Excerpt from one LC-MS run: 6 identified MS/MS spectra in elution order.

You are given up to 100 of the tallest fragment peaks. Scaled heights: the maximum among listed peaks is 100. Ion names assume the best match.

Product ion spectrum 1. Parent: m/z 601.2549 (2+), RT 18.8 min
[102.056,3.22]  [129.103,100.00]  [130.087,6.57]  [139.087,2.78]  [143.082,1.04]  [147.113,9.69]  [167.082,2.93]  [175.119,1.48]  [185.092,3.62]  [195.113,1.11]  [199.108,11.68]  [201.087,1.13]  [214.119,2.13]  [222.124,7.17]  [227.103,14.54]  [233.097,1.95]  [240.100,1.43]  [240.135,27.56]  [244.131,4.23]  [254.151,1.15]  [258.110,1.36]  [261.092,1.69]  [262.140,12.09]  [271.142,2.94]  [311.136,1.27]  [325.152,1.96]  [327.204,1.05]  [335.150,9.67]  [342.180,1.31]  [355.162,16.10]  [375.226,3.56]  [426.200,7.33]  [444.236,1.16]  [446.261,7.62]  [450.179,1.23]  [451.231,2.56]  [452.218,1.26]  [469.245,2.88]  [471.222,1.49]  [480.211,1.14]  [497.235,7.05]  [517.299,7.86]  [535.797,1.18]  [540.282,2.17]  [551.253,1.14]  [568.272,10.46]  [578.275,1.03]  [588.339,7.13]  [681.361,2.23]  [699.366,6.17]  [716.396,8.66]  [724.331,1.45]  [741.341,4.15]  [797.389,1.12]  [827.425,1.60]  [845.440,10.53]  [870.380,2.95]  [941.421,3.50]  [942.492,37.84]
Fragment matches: 175.119 -> y1 +R, 335.150 -> y2 +C[Carbamidomethyl], 450.179 -> y3 +D, 578.275 -> y4 +K, 741.341 -> y5 +Y, 870.380 -> y6 +E, 941.421 -> y7 +A, 261.092 -> b2 +EM, 102.056 -> a1, 233.097 -> a2
Hits:
  EMAEYKDC[Carbamidomethyl]R	0.90
Probably mixed in: EKPEQAAALDK/2 at m/z 600.32, with 147.113 -> y1, 262.140 -> y2, 375.226 -> y3, 446.261 -> y4, 517.299 -> y5, 588.339 -> y6, 716.396 -> y7, 845.440 -> y8, 942.492 -> y9

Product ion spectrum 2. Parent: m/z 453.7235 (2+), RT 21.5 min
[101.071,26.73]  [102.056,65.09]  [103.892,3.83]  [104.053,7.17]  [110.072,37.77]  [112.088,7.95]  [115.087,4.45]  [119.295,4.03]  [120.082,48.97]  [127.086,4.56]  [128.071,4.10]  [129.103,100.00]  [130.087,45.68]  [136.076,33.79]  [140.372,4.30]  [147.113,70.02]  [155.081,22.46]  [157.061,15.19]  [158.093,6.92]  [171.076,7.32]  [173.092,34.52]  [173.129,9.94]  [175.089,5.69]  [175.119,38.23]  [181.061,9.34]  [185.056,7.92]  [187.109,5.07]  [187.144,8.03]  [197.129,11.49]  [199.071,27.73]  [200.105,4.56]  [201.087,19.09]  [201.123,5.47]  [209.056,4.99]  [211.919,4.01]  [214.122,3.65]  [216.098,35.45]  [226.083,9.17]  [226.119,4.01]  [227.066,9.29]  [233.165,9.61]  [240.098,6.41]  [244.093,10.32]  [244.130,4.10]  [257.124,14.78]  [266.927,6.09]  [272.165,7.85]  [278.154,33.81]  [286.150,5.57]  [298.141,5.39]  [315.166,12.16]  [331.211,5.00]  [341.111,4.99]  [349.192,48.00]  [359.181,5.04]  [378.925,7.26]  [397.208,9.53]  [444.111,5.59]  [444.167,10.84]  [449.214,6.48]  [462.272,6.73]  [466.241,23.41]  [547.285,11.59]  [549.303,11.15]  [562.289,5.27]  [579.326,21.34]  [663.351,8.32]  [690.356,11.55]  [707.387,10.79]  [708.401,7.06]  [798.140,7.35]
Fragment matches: 147.113 -> y1 +K, 278.154 -> y2 +M, 349.192 -> y3 +A, 462.272 -> y4 +L, 549.303 -> y5 +S, 663.351 -> y6 +N, 244.093 -> b2 +NE, 129.103 -> y1-H2O, 130.087 -> y1-NH3, 226.083 -> b2-H2O, 227.066 -> b2-NH3, 341.111 -> b3-NH3, 216.098 -> a2, 315.166 -> NSL internal, 102.056 -> imm. E, 104.053 -> imm. M
Hits:
  NENSLAMK	0.99

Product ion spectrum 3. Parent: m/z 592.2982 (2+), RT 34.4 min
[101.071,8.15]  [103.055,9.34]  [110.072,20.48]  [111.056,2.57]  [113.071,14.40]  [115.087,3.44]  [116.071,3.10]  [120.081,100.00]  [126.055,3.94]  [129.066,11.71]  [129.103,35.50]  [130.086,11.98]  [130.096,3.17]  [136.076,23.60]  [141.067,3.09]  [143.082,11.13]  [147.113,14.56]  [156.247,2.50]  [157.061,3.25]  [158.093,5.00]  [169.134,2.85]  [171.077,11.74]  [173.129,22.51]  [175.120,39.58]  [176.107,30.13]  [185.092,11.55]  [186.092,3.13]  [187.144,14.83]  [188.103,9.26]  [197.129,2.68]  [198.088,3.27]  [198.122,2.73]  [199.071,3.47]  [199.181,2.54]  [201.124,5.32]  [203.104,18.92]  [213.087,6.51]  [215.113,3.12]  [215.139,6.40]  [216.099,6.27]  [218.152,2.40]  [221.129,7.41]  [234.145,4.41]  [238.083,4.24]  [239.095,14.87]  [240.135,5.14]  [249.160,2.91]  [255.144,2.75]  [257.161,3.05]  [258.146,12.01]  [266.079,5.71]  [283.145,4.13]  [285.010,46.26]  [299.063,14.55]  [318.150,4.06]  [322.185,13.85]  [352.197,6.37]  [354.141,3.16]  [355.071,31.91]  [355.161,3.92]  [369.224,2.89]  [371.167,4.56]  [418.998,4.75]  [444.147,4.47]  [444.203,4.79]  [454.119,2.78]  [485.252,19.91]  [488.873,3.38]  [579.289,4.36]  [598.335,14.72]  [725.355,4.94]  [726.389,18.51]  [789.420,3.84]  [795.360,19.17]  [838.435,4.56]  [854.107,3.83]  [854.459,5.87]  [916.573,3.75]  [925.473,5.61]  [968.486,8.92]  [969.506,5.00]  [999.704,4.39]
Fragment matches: 175.120 -> y1 +R, 322.185 -> y2 +F, 485.252 -> y3 +Y, 598.335 -> y4 +I, 726.389 -> y5 +Q, 854.459 -> y6 +Q, 968.486 -> y7 +N, 216.099 -> b2 +NT, 158.093 -> y1-NH3, 198.088 -> b2-H2O, 199.071 -> b2-NH3, 188.103 -> a2, 371.167 -> NQQ internal, 101.071 -> imm. Q, 120.081 -> imm. F, 136.076 -> imm. Y
Hits:
  NTNQQIYFR	0.99

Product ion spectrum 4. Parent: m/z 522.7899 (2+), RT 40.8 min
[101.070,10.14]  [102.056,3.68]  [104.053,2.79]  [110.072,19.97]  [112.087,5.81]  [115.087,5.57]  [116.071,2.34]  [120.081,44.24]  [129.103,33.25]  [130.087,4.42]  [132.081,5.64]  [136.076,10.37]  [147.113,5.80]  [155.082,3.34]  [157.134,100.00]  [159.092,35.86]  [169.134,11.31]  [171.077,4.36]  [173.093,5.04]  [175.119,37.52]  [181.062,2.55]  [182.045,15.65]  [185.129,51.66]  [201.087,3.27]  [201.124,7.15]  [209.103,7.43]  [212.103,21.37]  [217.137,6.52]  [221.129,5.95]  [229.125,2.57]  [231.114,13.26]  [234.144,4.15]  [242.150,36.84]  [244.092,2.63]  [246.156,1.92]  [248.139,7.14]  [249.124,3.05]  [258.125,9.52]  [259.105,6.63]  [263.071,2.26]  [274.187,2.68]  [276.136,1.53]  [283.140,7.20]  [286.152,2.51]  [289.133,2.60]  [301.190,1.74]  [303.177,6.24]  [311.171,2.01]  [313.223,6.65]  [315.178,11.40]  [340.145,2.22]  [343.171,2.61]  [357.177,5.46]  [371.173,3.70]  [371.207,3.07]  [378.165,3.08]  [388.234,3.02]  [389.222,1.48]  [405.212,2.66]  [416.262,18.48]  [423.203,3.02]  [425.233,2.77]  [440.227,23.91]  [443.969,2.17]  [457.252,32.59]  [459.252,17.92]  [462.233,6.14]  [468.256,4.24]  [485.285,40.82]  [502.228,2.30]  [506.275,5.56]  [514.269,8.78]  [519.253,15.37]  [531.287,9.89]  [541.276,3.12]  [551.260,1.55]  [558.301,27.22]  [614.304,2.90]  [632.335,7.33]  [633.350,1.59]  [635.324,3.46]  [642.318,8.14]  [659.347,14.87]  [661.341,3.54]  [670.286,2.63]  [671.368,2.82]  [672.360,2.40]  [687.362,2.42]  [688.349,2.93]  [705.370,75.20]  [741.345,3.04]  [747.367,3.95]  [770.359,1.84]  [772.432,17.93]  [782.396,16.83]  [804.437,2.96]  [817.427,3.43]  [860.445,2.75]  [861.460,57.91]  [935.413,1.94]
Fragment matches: 147.113 -> y1 +K, 234.144 -> y2 +S, 405.212 -> y4 +GN, 462.233 -> y5 +G, 519.253 -> y6 +G, 632.335 -> y7 +I, 747.367 -> y8 +D, 860.445 -> y9 +L, 185.129 -> b2 +AL, 129.103 -> y1-H2O, 130.087 -> y1-NH3, 502.228 -> y6-NH3, 157.134 -> a2, 514.269 -> prec-NH3 2+
Hits:
  ALLDIGGGNSK	0.99
Probably mixed in: ALGVFTPNAR/2 at m/z 523.29, with 175.119 -> y1, 242.150 -> b3, 246.156 -> y2, 457.252 -> y4, 558.301 -> y5, 705.370 -> y6, 804.437 -> y7, 861.460 -> y8

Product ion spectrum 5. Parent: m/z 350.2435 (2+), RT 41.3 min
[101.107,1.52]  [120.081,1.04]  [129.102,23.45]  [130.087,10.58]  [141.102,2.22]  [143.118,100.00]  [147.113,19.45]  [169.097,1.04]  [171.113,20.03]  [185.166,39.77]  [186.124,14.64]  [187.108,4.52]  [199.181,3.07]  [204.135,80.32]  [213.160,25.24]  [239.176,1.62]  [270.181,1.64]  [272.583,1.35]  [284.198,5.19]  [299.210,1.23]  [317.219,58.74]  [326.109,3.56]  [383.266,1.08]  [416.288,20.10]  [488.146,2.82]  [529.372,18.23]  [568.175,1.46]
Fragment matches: 147.113 -> y1 +K, 204.135 -> y2 +G, 317.219 -> y3 +I, 416.288 -> y4 +V, 529.372 -> y5 +L, 171.113 -> b2 +GL, 284.198 -> b3 +L, 383.266 -> b4 +V, 129.102 -> y1-H2O, 130.087 -> y1-NH3, 186.124 -> y2-H2O, 187.108 -> y2-NH3, 299.210 -> y3-H2O, 143.118 -> a2, 185.166 -> LV-CO internal, 213.160 -> LV internal, 270.181 -> VIG internal, 101.107 -> imm. K
Hits:
  GLLVIGK	0.98

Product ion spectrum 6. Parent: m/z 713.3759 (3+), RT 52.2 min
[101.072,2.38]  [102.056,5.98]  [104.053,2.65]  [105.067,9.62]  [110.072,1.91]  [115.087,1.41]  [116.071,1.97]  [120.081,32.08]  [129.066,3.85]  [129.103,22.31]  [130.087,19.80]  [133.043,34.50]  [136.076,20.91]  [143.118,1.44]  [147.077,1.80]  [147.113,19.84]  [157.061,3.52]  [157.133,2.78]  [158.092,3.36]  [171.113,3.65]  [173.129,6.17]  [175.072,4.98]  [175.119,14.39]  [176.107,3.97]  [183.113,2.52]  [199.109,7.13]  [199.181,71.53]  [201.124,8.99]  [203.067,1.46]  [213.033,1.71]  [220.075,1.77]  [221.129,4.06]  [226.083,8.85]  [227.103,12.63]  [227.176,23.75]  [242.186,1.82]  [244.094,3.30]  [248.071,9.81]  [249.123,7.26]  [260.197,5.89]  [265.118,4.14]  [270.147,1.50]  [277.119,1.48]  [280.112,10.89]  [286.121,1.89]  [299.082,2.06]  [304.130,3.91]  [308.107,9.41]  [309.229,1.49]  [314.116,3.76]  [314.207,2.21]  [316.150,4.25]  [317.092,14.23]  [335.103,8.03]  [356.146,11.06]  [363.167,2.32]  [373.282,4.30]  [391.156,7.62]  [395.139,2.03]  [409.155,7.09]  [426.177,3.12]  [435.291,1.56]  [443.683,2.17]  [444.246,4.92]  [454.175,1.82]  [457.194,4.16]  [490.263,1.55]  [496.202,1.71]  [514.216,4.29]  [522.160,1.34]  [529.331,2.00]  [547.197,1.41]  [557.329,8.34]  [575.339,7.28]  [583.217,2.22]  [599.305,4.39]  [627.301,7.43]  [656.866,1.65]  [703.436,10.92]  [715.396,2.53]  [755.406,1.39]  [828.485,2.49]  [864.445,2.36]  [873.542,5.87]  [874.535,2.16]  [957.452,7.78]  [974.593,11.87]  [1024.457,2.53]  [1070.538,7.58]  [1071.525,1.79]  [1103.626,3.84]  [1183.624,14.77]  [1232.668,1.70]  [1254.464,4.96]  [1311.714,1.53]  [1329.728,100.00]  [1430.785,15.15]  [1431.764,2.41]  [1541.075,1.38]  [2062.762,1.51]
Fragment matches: 147.113 -> y1 +K, 260.197 -> y2 +I, 373.282 -> y3 +L, 575.339 -> y5 +SD, 703.436 -> y6 +K, 873.542 -> y8 +GI, 974.593 -> y9 +T, 1103.626 -> y10 +E, 1232.668 -> y11 +E, 1329.728 -> y12 +P, 1430.785 -> y13 +T, 227.176 -> b2 +IL, 314.207 -> b3 +S, 129.103 -> y1-H2O, 130.087 -> y1-NH3, 242.186 -> y2-H2O, 557.329 -> y5-H2O, 1311.714 -> y12-H2O, 199.181 -> a2, 143.118 -> GI-CO internal, 147.077 -> SS-CO internal, 157.061 -> SS-H2O internal, 171.113 -> GI internal, 173.129 -> LS-CO internal, 175.072 -> SS internal, 183.113 -> LS-H2O internal, 199.109 -> TP internal, 201.124 -> LS internal, 203.067 -> SD internal, 220.075 -> SC[Carbamidomethyl]-CO internal, 221.129 -> FT-CO internal, 227.103 -> PE internal, 248.071 -> SC[Carbamidomethyl] internal, 249.123 -> FT internal, 280.112 -> C[Carbamidomethyl]F-CO internal, 308.107 -> C[Carbamidomethyl]F internal, 316.150 -> SDL internal, 317.092 -> SSC[Carbamidomethyl]-H2O internal, 335.103 -> SSC[Carbamidomethyl] internal, 356.146 -> PEE internal, 395.139 -> SC[Carbamidomethyl]F internal, 409.155 -> C[Carbamidomethyl]FT internal, 444.246 -> IKSD internal, 457.194 -> TPEE internal, 514.216 -> PEETG internal, 627.301 -> PEETGI internal, 102.056 -> imm. E, 120.081 -> imm. F, 133.043 -> imm. C(cam)
Hits:
  ILSSC[Carbamidomethyl]FTPEETGIKSDLIK	0.99

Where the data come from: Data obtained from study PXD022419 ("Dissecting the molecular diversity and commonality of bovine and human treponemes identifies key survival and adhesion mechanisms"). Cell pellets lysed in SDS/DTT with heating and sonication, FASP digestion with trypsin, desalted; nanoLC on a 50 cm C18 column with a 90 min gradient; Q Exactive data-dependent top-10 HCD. Conditions of this sample: material: cell pellet. The peptides come from proteins digested with trypsin. Data were collected on Q Exactive.